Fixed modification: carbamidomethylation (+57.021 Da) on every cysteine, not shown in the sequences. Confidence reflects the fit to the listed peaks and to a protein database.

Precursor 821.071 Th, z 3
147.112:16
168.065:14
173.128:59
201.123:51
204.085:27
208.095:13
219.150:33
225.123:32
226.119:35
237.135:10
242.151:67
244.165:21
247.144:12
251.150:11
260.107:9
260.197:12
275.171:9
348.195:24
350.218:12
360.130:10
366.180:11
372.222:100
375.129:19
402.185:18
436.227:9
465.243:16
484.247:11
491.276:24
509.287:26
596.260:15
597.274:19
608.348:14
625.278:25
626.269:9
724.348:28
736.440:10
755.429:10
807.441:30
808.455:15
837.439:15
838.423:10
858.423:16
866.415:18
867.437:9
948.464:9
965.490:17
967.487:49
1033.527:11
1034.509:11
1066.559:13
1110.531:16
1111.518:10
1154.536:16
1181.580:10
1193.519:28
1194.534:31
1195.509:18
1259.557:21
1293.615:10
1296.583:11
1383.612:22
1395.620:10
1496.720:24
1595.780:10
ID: LQCVDLHVISN[+0.9840]DVCAQVHPQK
Match probability: 98%
Modified residues: deamidation on N11; Elemental formula: C104H169N31O34S2; Monoisotopic mass: 2460.1890 Da; Share of listed intensity explained: 61%; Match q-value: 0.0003; Protein's organism: Homo sapiens
Ions assigned:
147.112 → y(1)
173.128 → internal IS-28
201.123 → internal IS
225.123 → b(2)-17
226.119 → internal PQ
237.135 → internal HV
242.151 → b(2)
251.150 → internal LH
260.107 → internal CV
275.171 → y(2)
350.218 → internal LHV
366.180 → internal DLH
372.222 → y(3)
402.185 → b(3)
436.227 → internal AQVH
465.243 → internal VDLH
484.247 → y(8)^2+
491.276 → y(4)-18
509.287 → y(4)
608.348 → y(5)
807.441 → y(7)
838.423 → a(7)
858.423 → y(15)-17^2+
866.415 → b(7)
948.464 → b(8)-17
965.490 → b(8)
967.487 → y(8)
1066.559 → y(9)
1110.531 → y(19)^2+
1181.580 → y(10)
1296.583 → y(11)
1383.612 → y(12)
1496.720 → y(13)
1595.780 → y(14)

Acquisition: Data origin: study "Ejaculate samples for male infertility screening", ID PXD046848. The sample analysed here came from Homo sapiens. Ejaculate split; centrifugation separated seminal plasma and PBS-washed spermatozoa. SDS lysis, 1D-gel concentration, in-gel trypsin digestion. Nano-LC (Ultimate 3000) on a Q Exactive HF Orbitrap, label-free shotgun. For digestion, trypsin was used. These spectra were measured on Q Exactive HF.